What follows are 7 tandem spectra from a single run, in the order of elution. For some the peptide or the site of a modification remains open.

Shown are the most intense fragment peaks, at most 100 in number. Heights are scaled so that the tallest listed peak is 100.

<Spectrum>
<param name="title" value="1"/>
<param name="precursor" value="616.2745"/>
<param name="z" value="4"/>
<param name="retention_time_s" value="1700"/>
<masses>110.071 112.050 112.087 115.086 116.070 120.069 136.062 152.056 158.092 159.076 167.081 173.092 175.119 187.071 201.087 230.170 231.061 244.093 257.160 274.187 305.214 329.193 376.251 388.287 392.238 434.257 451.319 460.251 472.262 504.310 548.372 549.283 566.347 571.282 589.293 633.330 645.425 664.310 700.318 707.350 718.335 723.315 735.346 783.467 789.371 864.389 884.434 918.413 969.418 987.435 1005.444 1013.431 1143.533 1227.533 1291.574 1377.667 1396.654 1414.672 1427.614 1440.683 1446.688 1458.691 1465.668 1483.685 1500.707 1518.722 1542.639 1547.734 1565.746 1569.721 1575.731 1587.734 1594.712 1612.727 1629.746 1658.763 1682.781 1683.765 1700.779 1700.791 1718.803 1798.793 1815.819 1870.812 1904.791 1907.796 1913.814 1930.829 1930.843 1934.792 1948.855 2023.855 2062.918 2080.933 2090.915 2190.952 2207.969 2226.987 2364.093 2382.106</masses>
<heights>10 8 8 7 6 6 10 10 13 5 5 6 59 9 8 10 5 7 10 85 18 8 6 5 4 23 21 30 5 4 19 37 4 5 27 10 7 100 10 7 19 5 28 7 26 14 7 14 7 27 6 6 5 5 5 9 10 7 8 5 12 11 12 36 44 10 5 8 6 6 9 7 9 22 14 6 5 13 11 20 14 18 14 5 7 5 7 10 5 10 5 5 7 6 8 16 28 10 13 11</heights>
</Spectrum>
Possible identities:
#1 [TMTpro]-EDDAESGGRRS[Phospho]EAEEGEVR | more likely than not
#2 [TMTpro]-EDDAES[Phospho]GGRRSEAEEGEVR | less likely
Peak identities (best match):
| m/z | ion |
|---|---|
| 112.09 | R-NH3 immonium |
| 158.09 | y1-NH3 |
| 159.08 | int DA-CO |
| 173.09 | int AE-CO |
| 175.12 | y1 |
| 187.07 | int DA |
| 201.09 | int AE |
| 231.06 | int DD |
| 257.16 | y2-NH3 |
| 274.19 | y2 |
| 305.21 | intact tag |
| 434.26 | b1 |
| 460.25 | y4 |
| 549.28 | b2 |
| 571.28 | y5-H2O |
| 589.29 | y5 |
| 664.31 | b3 |
| 700.32 | y6-H2O |
| 707.35 | y13-H3PO4++ |
| 718.34 | y6 |
| 735.35 | b4 |
| 789.37 | y7 |
| 864.39 | b5 |
| 918.41 | y8 |
| 987.44 | y9-H3PO4 |
| 1143.53 | y10-H3PO4 |
| 1377.67 | b10 |
| 1446.69 | b11-H3PO4 |
| 1500.71 | y14-H3PO4 |
| 1575.73 | b12-H3PO4 |
| 1629.75 | y15-H3PO4 |
| 1700.79 | y16-H3PO4 |
| 1815.82 | y17-H3PO4 |
| 1930.84 | y18-H3PO4 |
| 2090.92 | b17-H3PO4 |

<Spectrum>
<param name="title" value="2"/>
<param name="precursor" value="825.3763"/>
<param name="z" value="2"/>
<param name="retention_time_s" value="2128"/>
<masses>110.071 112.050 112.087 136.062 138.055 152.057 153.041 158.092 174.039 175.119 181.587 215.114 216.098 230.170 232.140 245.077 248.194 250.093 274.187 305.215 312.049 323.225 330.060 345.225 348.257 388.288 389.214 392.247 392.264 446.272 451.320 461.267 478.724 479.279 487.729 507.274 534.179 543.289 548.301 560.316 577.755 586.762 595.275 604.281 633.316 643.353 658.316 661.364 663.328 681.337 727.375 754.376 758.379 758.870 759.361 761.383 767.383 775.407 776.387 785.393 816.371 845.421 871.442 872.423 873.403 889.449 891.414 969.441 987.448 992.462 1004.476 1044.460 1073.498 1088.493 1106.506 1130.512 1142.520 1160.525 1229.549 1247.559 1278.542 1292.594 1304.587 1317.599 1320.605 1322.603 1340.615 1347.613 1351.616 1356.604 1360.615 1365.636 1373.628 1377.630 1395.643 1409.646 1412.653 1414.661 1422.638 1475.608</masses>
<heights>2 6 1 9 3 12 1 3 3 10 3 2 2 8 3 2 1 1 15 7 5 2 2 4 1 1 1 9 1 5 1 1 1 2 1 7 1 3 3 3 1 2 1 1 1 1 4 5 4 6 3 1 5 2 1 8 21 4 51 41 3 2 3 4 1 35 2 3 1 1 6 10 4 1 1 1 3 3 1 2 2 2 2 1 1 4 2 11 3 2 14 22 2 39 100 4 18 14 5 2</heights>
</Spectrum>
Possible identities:
#1 [TMTpro]-SSS[Phospho]DNNTNTLGR | highly likely
Peak identities:
| m/z | ion |
|---|---|
| 112.09 | R-NH3 immonium |
| 158.09 | y1-NH3 |
| 175.12 | y1 |
| 215.11 | y2-NH3 |
| 232.14 | y2 |
| 305.22 | intact tag |
| 345.23 | y3 |
| 392.25 | b1 |
| 446.27 | y4 |
| 461.27 | b2-H2O |
| 479.28 | b2 |
| 543.29 | y5-NH3 |
| 548.30 | b3-H3PO4 |
| 560.32 | y5 |
| 643.35 | y6-H2O |
| 661.36 | y6 |
| 663.33 | b4-H3PO4 |
| 758.38 | y7-NH3 |
| 775.41 | y7 |
| 776.39 | precursor-H3PO4++ |
| 816.37 | precursor-H2O++ |
| 871.44 | y8-H2O |
| 872.42 | y8-NH3 |
| 889.45 | y8 |
| 891.41 | b6-H3PO4 |
| 987.45 | y9-NH3 |
| 992.46 | b7-H3PO4 |
| 1004.48 | y9 |
| 1073.50 | y10-H3PO4 |
| 1106.51 | b8-H3PO4 |
| 1160.53 | y11-H3PO4 |

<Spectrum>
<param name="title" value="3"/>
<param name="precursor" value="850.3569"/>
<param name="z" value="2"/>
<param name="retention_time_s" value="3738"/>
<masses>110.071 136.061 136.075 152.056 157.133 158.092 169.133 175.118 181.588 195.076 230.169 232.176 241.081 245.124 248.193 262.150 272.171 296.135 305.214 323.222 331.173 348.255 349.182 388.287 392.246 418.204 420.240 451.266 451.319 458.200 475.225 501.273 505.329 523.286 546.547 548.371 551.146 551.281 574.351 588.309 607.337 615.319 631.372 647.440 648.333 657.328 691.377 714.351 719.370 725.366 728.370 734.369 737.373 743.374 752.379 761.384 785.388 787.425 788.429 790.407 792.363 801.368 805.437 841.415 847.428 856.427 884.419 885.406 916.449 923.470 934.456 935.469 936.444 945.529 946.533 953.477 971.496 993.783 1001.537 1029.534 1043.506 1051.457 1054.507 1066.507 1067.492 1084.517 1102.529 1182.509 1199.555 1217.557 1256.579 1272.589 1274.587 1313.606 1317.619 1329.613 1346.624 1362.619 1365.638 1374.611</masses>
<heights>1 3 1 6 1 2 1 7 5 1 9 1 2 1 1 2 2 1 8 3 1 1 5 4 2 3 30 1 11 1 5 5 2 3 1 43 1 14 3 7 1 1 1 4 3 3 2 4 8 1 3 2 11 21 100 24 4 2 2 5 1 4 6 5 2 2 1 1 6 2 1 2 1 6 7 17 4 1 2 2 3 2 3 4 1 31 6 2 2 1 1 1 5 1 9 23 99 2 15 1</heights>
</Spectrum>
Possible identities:
#1 [TMTpro]-DMPAAGS[Phospho]LGS[Phospho]SSR | highly likely
#2 [TMTpro]-DMPAAGS[Phospho]LGSS[Phospho]SR | less likely
Peak identities (best match):
| m/z | ion |
|---|---|
| 158.09 | y1-NH3 |
| 175.12 | y1 |
| 245.12 | y2-NH3 |
| 262.15 | y2 |
| 305.21 | intact tag |
| 331.17 | y3-H2O |
| 349.18 | y3 |
| 392.25 | a1 |
| 418.20 | y4-H3PO4 |
| 420.24 | b1 |
| 475.23 | y5-H3PO4 |
| 523.29 | a2 |
| 551.28 | b2 |
| 588.31 | y6-H3PO4 |
| 648.33 | b3 |
| 691.38 | a4 |
| 719.37 | b4 |
| 790.41 | b5 |
| 801.37 | precursor-H3PO4++ |
| 847.43 | b6 |
| 916.45 | b7-H3PO4 |
| 1029.53 | b8-H3PO4 |
| 1051.46 | y11-H3PO4 |

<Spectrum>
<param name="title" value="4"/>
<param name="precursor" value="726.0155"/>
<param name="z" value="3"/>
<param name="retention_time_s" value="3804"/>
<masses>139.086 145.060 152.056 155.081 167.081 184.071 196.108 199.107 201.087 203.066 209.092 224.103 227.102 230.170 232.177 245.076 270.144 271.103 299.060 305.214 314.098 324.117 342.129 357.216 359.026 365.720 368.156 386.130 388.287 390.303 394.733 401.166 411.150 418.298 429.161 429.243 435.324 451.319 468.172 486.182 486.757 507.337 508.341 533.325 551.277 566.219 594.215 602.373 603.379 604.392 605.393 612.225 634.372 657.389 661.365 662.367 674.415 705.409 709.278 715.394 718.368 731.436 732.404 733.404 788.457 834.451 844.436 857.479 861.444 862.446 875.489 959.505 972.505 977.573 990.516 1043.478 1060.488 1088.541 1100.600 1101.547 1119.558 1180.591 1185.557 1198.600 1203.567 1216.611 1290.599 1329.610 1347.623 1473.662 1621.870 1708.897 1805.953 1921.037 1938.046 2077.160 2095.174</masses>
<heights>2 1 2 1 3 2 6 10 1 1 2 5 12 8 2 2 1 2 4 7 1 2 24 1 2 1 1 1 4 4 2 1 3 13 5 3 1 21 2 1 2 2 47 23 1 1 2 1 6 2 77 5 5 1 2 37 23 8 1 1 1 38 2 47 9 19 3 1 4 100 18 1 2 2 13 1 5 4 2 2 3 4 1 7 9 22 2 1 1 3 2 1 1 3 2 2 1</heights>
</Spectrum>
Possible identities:
#1 [TMTpro]-LDEAEPEDSGGS[Phospho]PGK[TMTpro] | almost certain
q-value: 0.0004
Peak identities:
| m/z | ion |
|---|---|
| 145.06 | int SG |
| 155.08 | int PG |
| 199.11 | int EP-CO |
| 201.09 | int EA |
| 203.07 | int DS |
| 209.09 | int EP-H2O |
| 227.10 | int EP |
| 245.08 | int DE |
| 305.21 | intact tag |
| 324.12 | int PED-H2O |
| 342.13 | int PED |
| 390.30 | a1 |
| 394.73 | y6-H3PO4++ |
| 418.30 | b1 |
| 429.16 | int PEDS |
| 451.32 | y1 |
| 486.18 | int PEDSG |
| 508.34 | y2 |
| 533.33 | b2 |
| 605.39 | y3 |
| 634.37 | a3 |
| 662.37 | b3 |
| 674.42 | y4-H3PO4 |
| 705.41 | a4 |
| 715.39 | b4-H2O |
| 731.44 | y5-H3PO4 |
| 733.40 | b4 |
| 788.46 | y6-H3PO4 |
| 834.45 | a5 |
| 844.44 | b5-H2O |
| 862.45 | b5 |
| 875.49 | y7-H3PO4 |
| 959.51 | b6 |
| 990.52 | y8-H3PO4 |
| 1088.54 | b7 |
| 1119.56 | y9-H3PO4 |
| 1185.56 | b8-H2O |
| 1203.57 | b8 |
| 1216.61 | y10-H3PO4 |
| 1290.60 | b9 |
| 1329.61 | b10-H2O |
| 1347.62 | b10 |
| 1473.66 | b12-H3PO4 |

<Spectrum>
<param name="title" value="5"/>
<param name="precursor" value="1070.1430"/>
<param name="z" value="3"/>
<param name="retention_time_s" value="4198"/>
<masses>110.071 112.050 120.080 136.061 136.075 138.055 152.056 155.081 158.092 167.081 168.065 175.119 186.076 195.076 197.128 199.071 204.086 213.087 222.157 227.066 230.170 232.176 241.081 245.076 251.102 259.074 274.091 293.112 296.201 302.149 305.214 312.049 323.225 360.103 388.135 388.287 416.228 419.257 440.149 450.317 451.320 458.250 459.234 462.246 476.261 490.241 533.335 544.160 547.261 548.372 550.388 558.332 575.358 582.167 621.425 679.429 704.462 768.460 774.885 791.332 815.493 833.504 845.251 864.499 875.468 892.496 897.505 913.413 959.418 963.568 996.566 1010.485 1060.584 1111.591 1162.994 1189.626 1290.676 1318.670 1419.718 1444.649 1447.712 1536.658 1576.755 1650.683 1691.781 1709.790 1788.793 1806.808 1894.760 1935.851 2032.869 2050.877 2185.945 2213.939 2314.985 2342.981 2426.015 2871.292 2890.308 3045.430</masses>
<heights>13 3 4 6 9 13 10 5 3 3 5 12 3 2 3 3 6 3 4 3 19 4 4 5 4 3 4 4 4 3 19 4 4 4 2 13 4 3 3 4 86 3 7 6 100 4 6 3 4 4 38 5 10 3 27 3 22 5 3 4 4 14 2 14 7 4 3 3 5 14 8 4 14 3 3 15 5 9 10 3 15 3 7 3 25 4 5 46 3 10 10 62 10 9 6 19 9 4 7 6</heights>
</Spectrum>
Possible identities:
#1 [TMTpro]-NRPGYVS[Phospho]EEEEDDEDYEM[Oxidation]AVK[TMTpro] | almost certain
Peak identities:
| m/z | ion |
|---|---|
| 136.08 | Y immonium |
| 155.08 | int PG |
| 227.07 | int ED-H2O |
| 245.08 | int ED |
| 293.11 | int YE |
| 305.21 | intact tag |
| 360.10 | int EDD |
| 388.14 | int EEE |
| 419.26 | b1 |
| 440.15 | int YEM[Oxidation] |
| 451.32 | y1 |
| 550.39 | y2 |
| 558.33 | b2-NH3 |
| 575.36 | b2 |
| 621.43 | y3 |
| 704.46 | y4-CH4SO |
| 768.46 | y4 |
| 833.50 | y5-CH4SO |
| 864.50 | a5 |
| 875.47 | b5-NH3 |
| 892.50 | b5 |
| 897.51 | y5 |
| 996.57 | y6-CH4SO |
| 1111.59 | y7-CH4SO |
| 1189.63 | b8-H3PO4 |
| 1318.67 | b9-H3PO4 |
| 1447.71 | b10-H3PO4 |
| 1576.76 | b11-H3PO4 |
| 1691.78 | b12-H3PO4 |
| 1806.81 | b13-H3PO4 |
| 1935.85 | b14-H3PO4 |
| 2213.94 | b16-H3PO4 |
| 2342.98 | b17-H3PO4 |

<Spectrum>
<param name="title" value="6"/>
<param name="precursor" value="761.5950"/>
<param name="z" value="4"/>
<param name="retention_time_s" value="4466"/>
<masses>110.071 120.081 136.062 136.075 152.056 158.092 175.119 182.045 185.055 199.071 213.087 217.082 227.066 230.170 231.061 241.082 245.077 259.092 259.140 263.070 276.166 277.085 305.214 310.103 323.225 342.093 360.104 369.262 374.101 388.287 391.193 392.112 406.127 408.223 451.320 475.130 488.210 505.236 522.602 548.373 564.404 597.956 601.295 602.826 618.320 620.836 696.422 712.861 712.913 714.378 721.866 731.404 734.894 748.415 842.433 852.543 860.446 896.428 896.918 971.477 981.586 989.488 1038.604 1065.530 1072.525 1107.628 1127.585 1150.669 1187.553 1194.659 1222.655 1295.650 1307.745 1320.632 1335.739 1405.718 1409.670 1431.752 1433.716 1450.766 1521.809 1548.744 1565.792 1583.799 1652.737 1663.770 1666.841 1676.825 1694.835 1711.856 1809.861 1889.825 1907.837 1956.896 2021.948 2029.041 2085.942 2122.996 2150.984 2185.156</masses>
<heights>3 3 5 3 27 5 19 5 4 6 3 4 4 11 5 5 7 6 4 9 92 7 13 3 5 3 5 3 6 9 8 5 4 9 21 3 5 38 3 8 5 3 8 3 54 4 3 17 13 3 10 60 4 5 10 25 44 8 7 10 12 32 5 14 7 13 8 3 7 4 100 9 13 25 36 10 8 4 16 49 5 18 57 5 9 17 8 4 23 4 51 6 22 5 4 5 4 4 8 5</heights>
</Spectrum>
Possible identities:
#1 [TMTpro]-K[TMTpro]DEGS[Phospho]DIDDEDM[Oxidation]EELLNDTR | almost certain
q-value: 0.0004
Peak identities:
| m/z | ion |
|---|---|
| 158.09 | y1-NH3 |
| 175.12 | y1 |
| 199.07 | int DT-H2O |
| 217.08 | int DT |
| 227.07 | int DE-H2O |
| 231.06 | int DD |
| 241.08 | int EE-H2O |
| 245.08 | int DE |
| 259.09 | int EE |
| 259.14 | y2-NH3 |
| 263.07 | int DM[Oxidation] |
| 276.17 | y2 |
| 277.09 | int M[Oxidation]E |
| 305.21 | intact tag |
| 342.09 | int DDE-H2O |
| 360.10 | int DDE |
| 369.26 | b1++ |
| 374.10 | int EDM[Oxidation]-H2O |
| 391.19 | y3 |
| 392.11 | int EDM[Oxidation] |
| 406.13 | int M[Oxidation]EE |
| 475.13 | int DDED |
| 488.21 | y4-NH3 |
| 505.24 | y4 |
| 601.30 | y5-NH3 |
| 618.32 | y5 |
| 714.38 | y6-NH3 |
| 731.40 | y6 |
| 842.43 | y7-H2O |
| 852.54 | b2 |
| 860.45 | y7 |
| 896.92 | b10++ |
| 971.48 | y8-H2O |
| 981.59 | b3 |
| 989.49 | y8 |
| 1038.60 | b4 |
| 1072.53 | y9-CH4SO |
| 1107.63 | b5-H3PO4 |
| 1187.55 | y10-CH4SO |
| 1222.66 | b6-H3PO4 |
| 1320.63 | b6 |
| 1335.74 | b7-H3PO4 |
| 1405.72 | a7 |
| 1433.72 | b7 |
| 1450.77 | b8-H3PO4 |
| 1548.74 | b8 |
| 1565.79 | b9-H3PO4 |
| 1663.77 | b9 |
| 1694.84 | b10-H3PO4 |
| 1809.86 | b11-H3PO4 |
| 1889.83 | b11-H2O |
| 1907.84 | b11 |
| 1956.90 | b12-H3PO4 |
| 2085.94 | b13-H3PO4 |

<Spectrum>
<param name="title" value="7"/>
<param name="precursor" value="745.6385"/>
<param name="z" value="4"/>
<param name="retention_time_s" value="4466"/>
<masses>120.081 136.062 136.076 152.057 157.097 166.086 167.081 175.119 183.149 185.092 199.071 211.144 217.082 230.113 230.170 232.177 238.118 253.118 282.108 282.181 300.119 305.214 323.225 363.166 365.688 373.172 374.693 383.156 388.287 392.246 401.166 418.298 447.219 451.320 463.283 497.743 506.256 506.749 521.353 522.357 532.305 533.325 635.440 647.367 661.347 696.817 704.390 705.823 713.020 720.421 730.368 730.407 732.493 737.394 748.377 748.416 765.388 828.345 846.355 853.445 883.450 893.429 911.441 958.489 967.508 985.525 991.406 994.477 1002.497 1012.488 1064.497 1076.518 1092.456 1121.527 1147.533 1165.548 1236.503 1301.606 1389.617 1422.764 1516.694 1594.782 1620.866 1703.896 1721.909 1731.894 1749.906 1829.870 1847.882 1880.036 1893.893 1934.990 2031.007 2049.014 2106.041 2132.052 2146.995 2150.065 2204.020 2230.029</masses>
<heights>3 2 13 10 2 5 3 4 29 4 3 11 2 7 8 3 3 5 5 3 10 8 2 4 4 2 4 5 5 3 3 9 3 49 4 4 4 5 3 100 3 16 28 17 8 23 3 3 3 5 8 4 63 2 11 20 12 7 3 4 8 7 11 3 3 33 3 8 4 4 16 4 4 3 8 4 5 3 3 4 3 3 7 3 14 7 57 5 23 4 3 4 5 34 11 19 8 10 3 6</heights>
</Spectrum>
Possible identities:
#1 [TMTpro]-LDNTPAS[Phospho]PPRSPTEPSDTPIAK[TMTpro] | more likely than not
#2 [TMTpro]-LDNTPASPPRS[Phospho]PTEPSDTPIAK[TMTpro] | less likely
#3 [TMTpro]-LDNTPASPPRSPT[Phospho]EPSDTPIAK[TMTpro] | less likely
Peak identities (best match):
| m/z | ion |
|---|---|
| 157.10 | int SP-CO |
| 167.08 | int SP-H2O |
| 183.15 | int PI-CO |
| 185.09 | int SP |
| 199.07 | int DT-H2O |
| 211.14 | int PI |
| 217.08 | int DT |
| 282.11 | int PSD-H2O |
| 282.18 | int PIA |
| 300.12 | int PSD |
| 305.21 | intact tag |
| 401.17 | int PSDT |
| 418.30 | b1 |
| 451.32 | y1 |
| 522.36 | y2 |
| 533.33 | b2 |
| 635.44 | y3 |
| 647.37 | b3 |
| 720.42 | a4 |
| 730.41 | y11++ |
| 732.49 | y4 |
| 748.42 | b4 |
| 967.51 | b16-H3PO4++ |
| 985.53 | b7-H3PO4 |
| 1422.76 | b11-H3PO4 |
| 1620.87 | b13-H3PO4 |
| 1749.91 | b14-H3PO4 |
| 1829.87 | b14-H2O |
| 1847.88 | b14 |
| 2049.01 | b17-H3PO4 |
| 2147.00 | b17 |
| 2150.07 | b18-H3PO4 |
| 2230.03 | b18-H2O |

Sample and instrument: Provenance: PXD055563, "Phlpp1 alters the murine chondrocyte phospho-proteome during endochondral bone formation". Sample: Mus musculus. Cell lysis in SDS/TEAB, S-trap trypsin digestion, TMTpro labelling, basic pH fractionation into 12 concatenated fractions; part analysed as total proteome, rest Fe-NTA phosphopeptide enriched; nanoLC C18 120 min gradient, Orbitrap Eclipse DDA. Protease for the digest: trypsin.